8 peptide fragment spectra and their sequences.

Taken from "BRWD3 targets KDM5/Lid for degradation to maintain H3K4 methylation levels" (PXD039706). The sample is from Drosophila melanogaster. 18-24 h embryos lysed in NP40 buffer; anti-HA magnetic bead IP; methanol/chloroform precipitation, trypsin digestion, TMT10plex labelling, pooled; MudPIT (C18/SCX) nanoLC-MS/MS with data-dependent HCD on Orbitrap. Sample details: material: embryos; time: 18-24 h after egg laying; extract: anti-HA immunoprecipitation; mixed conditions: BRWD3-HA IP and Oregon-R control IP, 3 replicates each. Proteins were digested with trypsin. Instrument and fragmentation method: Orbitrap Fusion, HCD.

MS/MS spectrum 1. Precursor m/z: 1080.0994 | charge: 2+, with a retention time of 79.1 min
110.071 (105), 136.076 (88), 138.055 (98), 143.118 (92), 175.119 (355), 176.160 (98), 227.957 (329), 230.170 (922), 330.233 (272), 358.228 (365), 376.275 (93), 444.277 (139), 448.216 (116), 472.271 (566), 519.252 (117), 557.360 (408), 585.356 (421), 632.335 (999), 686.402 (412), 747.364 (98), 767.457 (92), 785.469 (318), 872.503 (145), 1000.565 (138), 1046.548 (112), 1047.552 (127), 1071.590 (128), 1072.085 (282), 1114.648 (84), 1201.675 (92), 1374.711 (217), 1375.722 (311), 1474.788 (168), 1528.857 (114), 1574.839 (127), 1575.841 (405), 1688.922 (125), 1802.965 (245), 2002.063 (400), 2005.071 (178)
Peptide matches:
- [TMT6plex]-QNITVSQLSLVDLAGSER | high
PTMs: a TMT 6/10/11-plex tag on the N-terminus
Molecular formula: C89[13C]4H160N25[15N]O32
Mass error: +2.1 ppm
Matched intensity: 73%
Bond coverage: 13 of 17
Species: Drosophila melanogaster
Order taken from the database: S9-V11, G15-E17
Fragment assignments: 175.119 [y1], 448.216 [y4], 519.252 [y5], 632.335 [y6], 747.364 [y7], 1046.548 [y10], 1374.711 [y13], 1574.839 [y15], 358.228 [b1], 472.271 [b2], 585.356 [b3], 686.402 [b4], 785.469 [b5], 872.503 [b6], 1000.565 [b7], 767.457 [b5-H2O], 330.233 [a1], 444.277 [a2], 557.360 [a3], 1071.590 [prec-NH3(2+)], 230.170 [whole tag], 1047.552 [y10 13C], 1072.085 [prec-NH3(2+) 13C], 1375.722 [y13 13C]

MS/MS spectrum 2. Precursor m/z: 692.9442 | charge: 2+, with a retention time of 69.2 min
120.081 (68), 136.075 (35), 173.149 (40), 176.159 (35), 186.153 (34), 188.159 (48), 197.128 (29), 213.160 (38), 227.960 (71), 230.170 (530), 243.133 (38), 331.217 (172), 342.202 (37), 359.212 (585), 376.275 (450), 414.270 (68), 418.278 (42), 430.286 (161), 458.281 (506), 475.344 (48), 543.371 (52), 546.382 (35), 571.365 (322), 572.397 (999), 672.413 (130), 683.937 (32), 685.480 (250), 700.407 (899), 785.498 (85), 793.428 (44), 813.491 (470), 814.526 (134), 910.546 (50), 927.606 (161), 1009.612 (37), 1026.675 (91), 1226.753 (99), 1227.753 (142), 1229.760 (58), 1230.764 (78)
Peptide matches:
- [TMT6plex]-EVIELPVK[TMT6plex] | high
PTMs: a TMT 6/10/11-plex tag on the N-terminus and a TMT 6/10/11-plex tag on K8
Molecular formula: C59[13C]8H115N11[15N]2O17
Mass error: -0.3 ppm
Matched intensity: 88%
Bond coverage: 7 of 7
Order taken from the database: none
Fragment assignments: 376.275 [y1], 475.344 [y2], 572.397 [y3], 685.480 [y4], 814.526 [y5], 927.606 [y6], 1026.675 [y7], 359.212 [b1], 458.281 [b2], 571.365 [b3], 700.407 [b4], 813.491 [b5], 910.546 [b6], 1009.612 [b7], 331.217 [a1], 430.286 [a2], 543.371 [a3], 672.413 [a4], 785.498 [a5], 683.937 [prec-H2O(2+)], 197.128 [int(PV)], 213.160 [int(VI)], 243.133 [int(IE)], 342.202 [int(VIE)], 230.170 [whole tag]

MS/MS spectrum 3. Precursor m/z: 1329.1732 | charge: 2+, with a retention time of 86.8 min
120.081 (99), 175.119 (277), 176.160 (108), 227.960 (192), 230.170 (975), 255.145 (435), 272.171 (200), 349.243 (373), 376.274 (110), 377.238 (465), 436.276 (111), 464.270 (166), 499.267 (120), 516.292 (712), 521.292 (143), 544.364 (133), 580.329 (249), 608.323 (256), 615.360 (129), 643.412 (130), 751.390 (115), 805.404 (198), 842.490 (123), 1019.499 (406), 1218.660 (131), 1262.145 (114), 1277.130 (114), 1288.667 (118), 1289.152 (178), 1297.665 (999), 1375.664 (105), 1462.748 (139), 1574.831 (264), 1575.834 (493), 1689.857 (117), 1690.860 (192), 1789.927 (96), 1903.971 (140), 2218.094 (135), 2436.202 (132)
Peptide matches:
- [TMT6plex]-FSGSM[Oxidation]NVDLNEFQTNLVPFPR | fairly high
PTMs: a TMT 6/10/11-plex tag on the N-terminus and oxidation on M5
Molecular formula: C116[13C]4H182N29[15N]O36S
Mass error: +6.0 ppm
Matched intensity: 70%
Bond coverage: 12 of 20
Species: Drosophila melanogaster
Order taken from the database: M5-V7, L9-E11, F12-T14, N15-L16, P18-F19
Fragment assignments: 175.119 [y1], 272.171 [y2], 516.292 [y4], 615.360 [y5], 842.490 [y7], 1218.660 [y10], 1574.831 [y13], 1689.857 [y14], 377.238 [b1], 464.270 [b2], 521.292 [b3], 608.323 [b4], 255.145 [y2-NH3], 499.267 [y4-NH3], 805.404 [b6-CH4SO], 1019.499 [b8-CH4SO], 1375.664 [b11-CH4SO], 349.243 [a1], 436.276 [a2], 580.329 [a4], 120.081 [immonium F], 230.170 [whole tag], 1575.834 [y13 13C], 1690.860 [y14 13C]

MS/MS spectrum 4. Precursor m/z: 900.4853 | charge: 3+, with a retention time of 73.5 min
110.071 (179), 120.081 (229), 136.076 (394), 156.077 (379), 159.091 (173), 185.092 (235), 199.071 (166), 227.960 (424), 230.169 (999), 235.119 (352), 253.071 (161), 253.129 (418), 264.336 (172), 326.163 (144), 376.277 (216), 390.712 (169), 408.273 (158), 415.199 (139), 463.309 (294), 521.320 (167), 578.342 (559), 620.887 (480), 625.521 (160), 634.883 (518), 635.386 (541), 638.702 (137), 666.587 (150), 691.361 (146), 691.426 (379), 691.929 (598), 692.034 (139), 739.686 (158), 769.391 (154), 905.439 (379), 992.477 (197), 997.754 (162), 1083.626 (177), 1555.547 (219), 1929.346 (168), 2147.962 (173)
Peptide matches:
- [TMT6plex]-DLK[TMT6plex]PENLLYYSPDDDSK[TMT6plex] | high
PTMs: a TMT 6/10/11-plex tag on the N-terminus, a TMT 6/10/11-plex tag on K3 and a TMT 6/10/11-plex tag on K17
Molecular formula: C113[13C]12H194N23[15N]3O39
Mass error: +1.1 ppm
Matched intensity: 48%
Bond coverage: 9 of 16
Species: Drosophila melanogaster
Order taken from the database: D1-K3, P4-E5, N6-L7, P12-D14
Fragment assignments: 376.277 [y1], 463.309 [y2], 578.342 [y3], 905.439 [y6], 992.477 [y7], 408.273 [b3(2+)], 521.320 [b5(2+)], 634.883 [b7(2+)], 691.426 [b8(2+)], 136.076 [immonium Y], 230.169 [whole tag], 635.386 [b7(2+) 13C], 691.929 [b8(2+) 13C]

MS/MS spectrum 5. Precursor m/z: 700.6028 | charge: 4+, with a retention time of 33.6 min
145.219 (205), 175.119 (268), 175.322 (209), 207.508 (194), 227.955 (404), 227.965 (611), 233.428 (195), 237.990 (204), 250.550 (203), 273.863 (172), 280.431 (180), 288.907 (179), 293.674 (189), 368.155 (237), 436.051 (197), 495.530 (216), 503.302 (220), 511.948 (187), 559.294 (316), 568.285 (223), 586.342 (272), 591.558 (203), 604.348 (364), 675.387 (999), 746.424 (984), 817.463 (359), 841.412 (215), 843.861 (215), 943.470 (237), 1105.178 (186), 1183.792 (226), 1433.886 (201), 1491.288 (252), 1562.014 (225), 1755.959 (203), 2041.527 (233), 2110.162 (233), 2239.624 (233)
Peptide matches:
- [TMT6plex]-TTATAAAPSQQQQQSQQQQQQQR | fairly high
PTMs: a TMT 6/10/11-plex tag on the N-terminus
Molecular formula: C109[13C]4H188N39[15N]O43
Mass error: -1.3 ppm
Matched intensity: 38%
Bond coverage: 8 of 22
Species: Drosophila melanogaster
Order taken from the database: T1-A3, P8-Q16
Fragment assignments: 175.119 [y1], 559.294 [y4], 943.470 [y7], 503.302 [b3], 604.348 [b4], 675.387 [b5], 746.424 [b6], 817.463 [b7], 586.342 [b4-H2O]

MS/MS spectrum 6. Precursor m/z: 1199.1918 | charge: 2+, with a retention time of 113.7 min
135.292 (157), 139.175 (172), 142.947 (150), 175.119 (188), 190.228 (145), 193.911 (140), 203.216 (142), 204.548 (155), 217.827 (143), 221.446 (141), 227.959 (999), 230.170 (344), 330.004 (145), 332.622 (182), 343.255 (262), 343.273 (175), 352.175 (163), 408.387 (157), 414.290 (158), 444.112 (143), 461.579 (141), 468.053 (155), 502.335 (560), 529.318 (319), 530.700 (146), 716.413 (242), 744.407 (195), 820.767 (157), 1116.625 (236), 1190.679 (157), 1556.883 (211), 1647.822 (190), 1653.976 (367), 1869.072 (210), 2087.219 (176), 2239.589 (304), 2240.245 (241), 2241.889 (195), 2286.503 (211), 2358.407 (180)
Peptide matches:
- [TMT6plex]-LADNTPITILGESLLDLLTR | fairly high
PTMs: a TMT 6/10/11-plex tag on the N-terminus
Molecular formula: C104[13C]4H186N25[15N]O34
Mass error: -1.6 ppm
Matched intensity: 37%
Bond coverage: 7 of 19
Species: Drosophila melanogaster
Order taken from the database: N4-T5, P6-L10, G11-D16, L17-T19
Fragment assignments: 175.119 [y1], 502.335 [y4], 1116.625 [y10], 1653.976 [y15], 1869.072 [y17], 343.255 [b1], 414.290 [b2], 529.318 [b3], 744.407 [b5], 716.413 [a5], 1190.679 [prec-NH3(2+)], 230.170 [whole tag]

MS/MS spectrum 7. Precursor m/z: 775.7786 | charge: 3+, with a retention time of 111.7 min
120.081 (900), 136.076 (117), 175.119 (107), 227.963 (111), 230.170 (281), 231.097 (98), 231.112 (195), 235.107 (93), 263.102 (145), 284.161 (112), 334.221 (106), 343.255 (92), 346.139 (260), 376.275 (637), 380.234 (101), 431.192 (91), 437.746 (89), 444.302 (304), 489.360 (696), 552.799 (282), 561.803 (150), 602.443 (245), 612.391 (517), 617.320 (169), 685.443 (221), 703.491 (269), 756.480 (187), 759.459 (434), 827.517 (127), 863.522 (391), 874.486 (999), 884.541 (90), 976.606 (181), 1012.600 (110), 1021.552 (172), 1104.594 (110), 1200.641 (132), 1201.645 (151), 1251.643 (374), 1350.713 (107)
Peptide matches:
- [TMT6plex]-VVVTGAAGQIAYSLLYMIAR | fairly high
PTMs: a TMT 6/10/11-plex tag on the N-terminus
Molecular formula: C104[13C]4H178N25[15N]O28S
Mass error: +0.5 ppm
Matched intensity: 15%
Bond coverage: 7 of 19
Species: Drosophila melanogaster
Order taken from the database: V1-G5, A11-A19
Fragment assignments: 175.119 [y1], 1200.641 [y10], 685.443 [b5], 756.480 [b6], 827.517 [b7], 884.541 [b8], 1012.600 [b9], 136.076 [immonium Y], 230.170 [whole tag], 1201.645 [y10 13C]

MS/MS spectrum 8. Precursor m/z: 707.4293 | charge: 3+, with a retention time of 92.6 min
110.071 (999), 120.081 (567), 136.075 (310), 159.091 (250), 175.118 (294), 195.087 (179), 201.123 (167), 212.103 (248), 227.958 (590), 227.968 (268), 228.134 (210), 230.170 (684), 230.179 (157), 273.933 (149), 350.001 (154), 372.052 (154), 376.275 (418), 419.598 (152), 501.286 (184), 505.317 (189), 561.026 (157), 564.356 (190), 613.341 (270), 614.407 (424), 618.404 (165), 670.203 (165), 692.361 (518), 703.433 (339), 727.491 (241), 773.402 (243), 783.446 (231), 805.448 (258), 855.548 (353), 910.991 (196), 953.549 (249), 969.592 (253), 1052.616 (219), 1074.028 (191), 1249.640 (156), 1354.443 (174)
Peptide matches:
- [TMT6plex]-LALSLQNVVVAGLPNINR | high
PTMs: a TMT 6/10/11-plex tag on the N-terminus
Molecular formula: C92[13C]4H167N26[15N]O26
Mass error: -0.9 ppm
Matched intensity: 30%
Bond coverage: 9 of 17
Order taken from the database: L1-S4, V10-A11, G12-L13, P14-N17
Fragment assignments: 175.118 [y1], 613.341 [y5], 783.446 [y7], 953.549 [y9], 1052.616 [y10], 614.407 [b4], 727.491 [b5], 855.548 [b6], 969.592 [b7], 228.134 [int(VAG)], 230.170 [whole tag]